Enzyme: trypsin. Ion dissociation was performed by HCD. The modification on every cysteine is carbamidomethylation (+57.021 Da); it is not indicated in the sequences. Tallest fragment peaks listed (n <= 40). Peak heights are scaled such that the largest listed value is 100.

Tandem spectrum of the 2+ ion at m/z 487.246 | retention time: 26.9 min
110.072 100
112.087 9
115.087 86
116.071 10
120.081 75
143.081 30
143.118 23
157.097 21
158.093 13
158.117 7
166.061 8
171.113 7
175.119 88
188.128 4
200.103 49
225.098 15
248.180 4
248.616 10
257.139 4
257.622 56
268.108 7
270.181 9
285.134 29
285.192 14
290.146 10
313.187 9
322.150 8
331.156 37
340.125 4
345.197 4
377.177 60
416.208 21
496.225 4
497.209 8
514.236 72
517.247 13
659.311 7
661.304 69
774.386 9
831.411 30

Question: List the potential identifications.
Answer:
#1 (carb)-VGLFHSDR - 99%

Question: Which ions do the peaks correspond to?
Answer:
immonium H: 110.07
y1: 175.12
a1: 115.09
immonium F: 120.08
y4: 514.24
y5: 661.30
y3: 377.18
y4++: 257.62
b2: 200.10
y5++: 331.16
y7: 831.41
b1: 143.08
int FH: 285.13
int GL-CO: 143.12
y7++: 416.21
int HS: 225.10
a3: 285.19
y1-NH3: 158.09
y4-H2O++: 248.62
y2: 290.15
y6: 774.39
immonium R-NH3: 112.09
b3: 313.19
y5-H2O++: 322.15
y4-NH3: 497.21
int GL: 171.11
int HSD: 340.13
int FH-CO: 257.14
y4-H2O: 496.23